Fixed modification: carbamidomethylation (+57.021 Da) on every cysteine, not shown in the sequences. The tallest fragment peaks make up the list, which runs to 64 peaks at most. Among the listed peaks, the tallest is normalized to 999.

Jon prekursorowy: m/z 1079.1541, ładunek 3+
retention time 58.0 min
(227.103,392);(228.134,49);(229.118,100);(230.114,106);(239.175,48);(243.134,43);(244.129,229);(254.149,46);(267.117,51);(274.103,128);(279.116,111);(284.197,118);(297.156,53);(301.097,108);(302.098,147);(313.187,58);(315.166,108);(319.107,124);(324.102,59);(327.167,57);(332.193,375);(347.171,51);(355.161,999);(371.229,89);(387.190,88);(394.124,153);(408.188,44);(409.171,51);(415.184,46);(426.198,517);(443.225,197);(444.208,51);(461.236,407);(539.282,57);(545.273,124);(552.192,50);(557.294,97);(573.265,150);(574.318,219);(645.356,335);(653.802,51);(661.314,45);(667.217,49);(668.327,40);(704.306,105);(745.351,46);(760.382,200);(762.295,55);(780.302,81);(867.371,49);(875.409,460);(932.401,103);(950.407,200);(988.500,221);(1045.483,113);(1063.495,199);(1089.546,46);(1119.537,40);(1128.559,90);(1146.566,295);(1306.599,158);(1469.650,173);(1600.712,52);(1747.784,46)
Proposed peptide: GLLSGEYDDIPEQAFMYCGTIDDAIENAK
Posterior probability: 99%
Modified residues: only the fixed ones; Chemical formula: C140H211N33O51S2; Calculated mass: 3234.4373 Da; Precursor mass error: +1.0 ppm; Intensity explained: 86%; Backbone bonds with an ion: 18 of 28; Protein: ATP synthase subunit beta (atpD, A0A191W7F8); Organism: Vibrio anguillarum; Residues whose order the peaks leave open: G1-L3, G5-E6, Y7-D9, P11-A14, N27-K29
What each peak is: {"227.103": "internal PE", "229.118": "internal DI", "243.134": "internal IE", "274.103": "internal SGE", "279.116": "internal FM", "284.197": "b_3", "301.097": "internal CGT-H2O", "302.098": "internal DDA", "315.166": "y_3-NH3", "319.107": "internal CGT", "324.102": "internal YC", "332.193": "y_3", "347.171": "internal QAF", "355.161": "internal PEQ", "371.229": "b_4", "387.190": "internal LSGE", "394.124": "internal YDD", "415.184": "internal IDDA", "426.198": "internal PEQA", "443.225": "y_4-H2O", "444.208": "y_4-NH3", "461.236": "y_4", "539.282": "b_6-H2O", "545.273": "y_10++", "557.294": "b_6", "573.265": "internal PEQAF", "574.318": "y_5", "645.356": "y_6", "653.802": "y_12++", "704.306": "internal PEQAFM", "760.382": "y_7", "875.409": "y_8", "932.401": "b_9-H2O", "950.407": "b_9", "988.500": "y_9", "1045.483": "b_10-H2O", "1063.495": "b_10", "1089.546": "y_10", "1128.559": "y_11-H2O", "1146.566": "y_11", "1306.599": "y_12", "1469.650": "y_13", "1600.712": "y_14", "1747.784": "y_15"}

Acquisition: The biological source of the sample is Vibrio anguillarum. The proteins had been digested by trypsin. Fragmentation: HCD; instrument: Q Exactive.